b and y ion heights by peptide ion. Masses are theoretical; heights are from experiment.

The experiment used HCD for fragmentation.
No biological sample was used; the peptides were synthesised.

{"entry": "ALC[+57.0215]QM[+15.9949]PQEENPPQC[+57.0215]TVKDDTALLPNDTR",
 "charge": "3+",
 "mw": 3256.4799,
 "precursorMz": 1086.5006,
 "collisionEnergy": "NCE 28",
 "mz_array": [175.119, 185.128, 276.167, 345.159, 473.218, 602.289, 620.253, 679.849, 715.373, 729.383, 828.457, 845.364, 859.923, 899.495, 923.952, 972.478, 974.407, 1000.542, 1021.005, 1078.026, 1103.450, 1115.569, 1142.547, 1207.069, 1217.493, 1230.596, 1319.624, 1358.691, 1393.142, 1457.759],
 "intensity_array": [5, 6, 44, 12, 12, 60, 25, 5, 22, 2, 9, 2, 2, 5, 3, 14, 3, 14, 100, 18, 2, 9, 6, 6, 5, 12, 63, 8, 4, 2],
 "ion": ["y1", "b2", "y2", "b3", "b4", "y5", "b5", "y12++", "y6", "y13++", "y7", "b7", "y15++", "y8", "y16++", "y17++", "b8", "y9", "y18++", "y19++", "b9", "y10", "y20++", "y21++", "b10", "y11", "y23++", "y12", "y24++", "y13"]}

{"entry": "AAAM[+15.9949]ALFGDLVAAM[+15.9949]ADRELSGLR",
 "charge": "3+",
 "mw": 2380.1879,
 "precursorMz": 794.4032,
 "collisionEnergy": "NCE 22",
 "mz_array": [143.081, 175.119, 214.119, 361.154, 432.191, 545.275, 617.814, 653.333, 692.344, 702.867, 749.365, 759.409, 816.922, 845.433, 918.967, 975.509, 977.476, 1011.028, 1076.544, 1084.546, 1120.064, 1147.582],
 "intensity_array": [4, 1, 6, 15, 17, 24, 2, 4, 16, 8, 3, 4, 6, 67, 100, 68, 1, 54, 3, 16, 8, 1],
 "ion": ["b2", "y1", "b3", "b4", "b5", "b6", "y11++", "y12++", "b7", "y13++", "b8", "y14++", "y15++", "y16++", "y17++", "y18++", "b10", "y19++", "b11", "y20++", "y21++", "b12"]}

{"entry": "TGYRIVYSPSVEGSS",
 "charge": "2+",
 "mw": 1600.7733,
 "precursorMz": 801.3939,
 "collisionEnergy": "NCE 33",
 "mz_array": [106.050, 159.076, 193.082, 250.103, 322.140, 379.146, 427.232, 470.748, 478.241, 519.274, 562.790, 565.246, 591.325, 612.325, 662.299, 676.846, 690.393, 705.357, 749.331, 853.457, 940.489, 1037.542, 1124.573, 1223.642, 1280.648, 1352.684, 1409.706],
 "intensity_array": [14, 4, 38, 9, 2, 18, 3, 11, 26, 11, 13, 1, 15, 2, 24, 2, 51, 2, 8, 74, 100, 2, 54, 37, 2, 25, 10],
 "ion": ["y1", "b2", "y2", "y3", "b3", "y4", "b7++", "b8++", "b4", "b9++", "b10++", "y6", "b5", "b11++", "y7", "b12++", "b6", "b13++", "y8", "b7", "b8", "b9", "b10", "b11", "y12", "b12", "b13"]}

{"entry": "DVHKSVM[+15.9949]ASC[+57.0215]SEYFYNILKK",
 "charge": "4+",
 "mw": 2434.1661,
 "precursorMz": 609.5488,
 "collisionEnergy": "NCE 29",
 "mz_array": [147.113, 215.103, 275.208, 352.162, 388.292, 389.745, 463.279, 486.234, 501.376, 544.811, 566.250, 609.332, 615.419, 674.287, 695.345, 732.863, 741.031, 755.819, 776.379, 778.482, 811.898, 925.551, 1088.614],
 "intensity_array": [13, 3, 4, 2, 4, 4, 3, 2, 2, 3, 5, 100, 8, 14, 2, 3, 5, 6, 3, 11, 2, 9, 3],
 "ion": ["y1", "b2", "y2", "b3", "y3", "y6++", "y7++", "b9++", "y4", "y8++", "b10++", "y9++", "y5", "b12++", "y17+++", "y11++", "y18+++", "b13++", "y12++", "y6", "y13++", "y7", "y8"]}

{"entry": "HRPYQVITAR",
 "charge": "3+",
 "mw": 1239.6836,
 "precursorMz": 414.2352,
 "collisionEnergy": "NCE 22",
 "mz_array": [147.587, 175.119, 230.648, 246.156, 277.645, 280.182, 294.167, 341.675, 347.204, 391.209, 447.751, 460.288, 474.269, 498.275, 552.320, 554.283, 559.356, 682.342, 687.415, 781.410],
 "intensity_array": [2, 8, 5, 5, 6, 2, 12, 100, 60, 67, 13, 72, 12, 6, 22, 8, 48, 24, 8, 18],
 "ion": ["b2++", "y1", "y4++", "y2", "b4++", "y5++", "b2", "b5++", "y3", "b6++", "b7++", "y4", "y8++", "b8++", "y9++", "b4", "y5", "b5", "y6", "b6"]}

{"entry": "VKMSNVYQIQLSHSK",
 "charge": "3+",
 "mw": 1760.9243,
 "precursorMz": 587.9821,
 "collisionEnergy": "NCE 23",
 "mz_array": [228.171, 234.145, 350.193, 359.211, 371.204, 406.735, 411.713, 458.236, 470.764, 475.742, 552.296, 560.286, 571.320, 596.313, 658.852, 659.354, 699.378, 702.367, 764.901, 767.888, 812.462, 822.418, 831.935, 940.521, 950.476, 1063.560, 1103.584],
 "intensity_array": [19, 4, 4, 4, 2, 6, 1, 10, 2, 12, 8, 6, 16, 4, 2, 17, 26, 14, 4, 100, 18, 9, 7, 11, 14, 5, 4],
 "ion": ["b2", "y2", "y6++", "b3", "y3", "y7++", "b7++", "y4", "y8++", "b8++", "y9++", "b5", "y5", "b10++", "y11++", "b6", "y6", "y12++", "b13++", "y13++", "y7", "b7", "y14++", "y8", "b8", "b9", "y9"]}

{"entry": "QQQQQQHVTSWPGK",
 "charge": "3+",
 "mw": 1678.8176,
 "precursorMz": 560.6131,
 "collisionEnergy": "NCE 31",
 "mz_array": [147.113, 204.134, 257.124, 301.187, 385.183, 453.712, 456.240, 487.266, 513.242, 520.270, 553.771, 574.298, 584.299, 597.286, 648.328, 675.346, 712.357, 767.363, 774.414, 776.387, 911.473],
 "intensity_array": [29, 40, 24, 100, 8, 3, 16, 9, 2, 7, 2, 10, 16, 2, 13, 30, 13, 4, 15, 4, 9],
 "ion": ["y1", "y2", "b2", "y3", "b3", "b7++", "y8++", "y4", "b4", "y9++", "b9++", "y5", "y10++", "b10++", "y11++", "y6", "y12++", "b13++", "y7", "y13++", "y8"]}

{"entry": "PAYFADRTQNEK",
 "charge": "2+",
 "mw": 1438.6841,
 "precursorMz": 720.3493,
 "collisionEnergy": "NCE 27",
 "mz_array": [147.113, 169.097, 276.155, 332.160, 390.198, 479.229, 550.266, 554.773, 582.775, 619.305, 636.304, 647.297, 665.293, 671.823, 775.406, 821.394, 890.433, 961.470, 1050.500, 1108.538, 1164.543, 1271.601, 1293.586, 1342.639],
 "intensity_array": [28, 81, 17, 67, 19, 17, 14, 12, 19, 12, 100, 62, 31, 57, 50, 9, 25, 69, 27, 66, 24, 53, 34, 11],
 "ion": ["y1", "b2", "y2", "b3", "y3", "b4", "b5", "y9++", "b10++", "y5", "y10++", "b11++", "b6", "y11++", "y6", "b7", "y7", "y8", "b9", "y9", "b10", "y10", "b11", "y11"]}

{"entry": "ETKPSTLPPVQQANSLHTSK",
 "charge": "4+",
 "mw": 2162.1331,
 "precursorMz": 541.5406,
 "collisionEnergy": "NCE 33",
 "mz_array": [147.113, 158.089, 231.098, 234.145, 335.193, 359.193, 393.709, 437.233, 456.245, 469.584, 472.251, 540.962, 557.286, 585.336, 606.820, 644.325, 655.347, 672.367, 703.873, 757.409, 786.410, 857.448, 985.506, 1113.565],
 "intensity_array": [17, 1, 3, 6, 14, 3, 3, 4, 2, 75, 17, 5, 7, 5, 6, 18, 51, 11, 100, 20, 11, 7, 6, 4],
 "ion": ["y1", "y4+++", "b2", "y2", "y3", "b3", "y7++", "y12+++", "b4", "y13+++", "y4", "y15+++", "y10++", "y5", "y11++", "b6", "y12++", "y6", "y13++", "b7", "y7", "y8", "y9", "y10"]}

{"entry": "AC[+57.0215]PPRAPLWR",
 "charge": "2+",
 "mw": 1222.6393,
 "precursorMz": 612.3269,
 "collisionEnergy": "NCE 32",
 "mz_array": [175.119, 232.075, 361.198, 496.793, 571.335, 576.808, 582.282, 642.372, 653.319, 863.456, 992.579, 1049.535],
 "intensity_array": [99, 51, 4, 100, 9, 11, 9, 14, 10, 17, 13, 42],
 "ion": ["y1", "b2", "y2", "y8++", "y4", "y9++", "b5", "y5", "b6", "b8", "y8", "b9"]}

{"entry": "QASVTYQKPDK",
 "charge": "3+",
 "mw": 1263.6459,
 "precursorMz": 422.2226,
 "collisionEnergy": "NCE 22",
 "mz_array": [147.113, 200.103, 244.147, 262.140, 287.135, 308.177, 359.193, 386.203, 389.708, 440.232, 487.287, 489.766, 533.282, 559.777, 568.801, 615.346, 650.314, 778.409, 879.457],
 "intensity_array": [5, 3, 2, 1, 1, 2, 11, 1, 13, 100, 6, 18, 53, 5, 13, 9, 1, 6, 7],
 "ion": ["y1", "b2", "y4++", "y2", "b3", "y5++", "y3", "b4", "y6++", "y7++", "y4", "y8++", "y9++", "b10++", "y10++", "y5", "b6", "y6", "y7"]}

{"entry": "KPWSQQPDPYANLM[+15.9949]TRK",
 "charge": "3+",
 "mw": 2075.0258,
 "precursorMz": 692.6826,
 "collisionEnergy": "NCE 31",
 "mz_array": [147.113, 226.155, 303.214, 314.166, 332.694, 378.195, 389.716, 404.262, 412.234, 425.234, 484.235, 499.266, 506.766, 532.762, 551.297, 555.292, 612.806, 614.293, 627.325, 649.812, 661.332, 664.381, 725.361, 755.383, 763.375, 778.424, 789.391, 832.907, 849.461, 852.436, 925.946, 965.467, 967.463, 974.473, 1012.524, 1064.516, 1109.577, 1224.604, 1227.579, 1298.616, 1321.657, 1412.659],
 "intensity_array": [18, 28, 4, 5, 5, 7, 7, 10, 23, 13, 10, 10, 8, 8, 22, 100, 4, 6, 40, 4, 18, 17, 2, 76, 5, 38, 7, 6, 56, 14, 5, 3, 86, 9, 22, 3, 51, 4, 6, 3, 10, 3],
 "ion": ["y1", "b2", "y2", "b5++", "y5++", "b6++", "y6++", "y3", "b3", "y7++", "b8++", "b4", "y8++", "b9++", "y4", "y9++", "y10++", "b10++", "b5", "b11++", "y11++", "y5", "y12++", "b6", "b13++", "y6", "y13++", "y14++", "y7", "b7", "y15++", "b16++", "b8", "y16++", "y8", "b9", "y9", "y10", "b10", "b11", "y11", "b12"]}